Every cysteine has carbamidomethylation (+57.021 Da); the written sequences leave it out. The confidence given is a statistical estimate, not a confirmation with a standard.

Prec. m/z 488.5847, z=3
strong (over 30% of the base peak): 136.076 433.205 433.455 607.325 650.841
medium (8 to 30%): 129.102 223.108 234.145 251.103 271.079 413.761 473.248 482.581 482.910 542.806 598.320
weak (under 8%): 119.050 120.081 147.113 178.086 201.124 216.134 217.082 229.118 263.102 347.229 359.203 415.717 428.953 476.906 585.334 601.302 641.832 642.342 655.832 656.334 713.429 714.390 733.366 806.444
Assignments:
- y1, 147.113
- y2, 234.145
- y3, 347.229
- y5, 585.334
- y6, 713.429
- y7++, 413.761
- y9++, 542.806
- y10++, 607.325
- y11++, 650.841
- b2, 251.103
- y1-H2O, 129.102
- y2-H2O, 216.134
- y10-H2O++, 598.320
- y11-H2O++, 641.832
- a2, 223.108
- precursor-H2O+++, 482.581
- precursor-NH3+++, 482.910
- IS internal, 201.124
- SE internal, 217.082
- immonium Y, 136.076
Matches:
#1 YSEEELKTHISK, 99%
PTMs: none | Precursor error: +1.3 ppm | Explained intensity: 62% | Cleavages seen: 9 of 11 | From protein: X-ray repair cross-complementing protein 6 (XRCC6, P12956) | Protein positions: 559-570 | Species: Homo sapiens | Precursor neutral mass: 1462.732 Da | Residues the ladder does not order: T8-H9

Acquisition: The sample under study is from Homo sapiens. These are HCD spectra.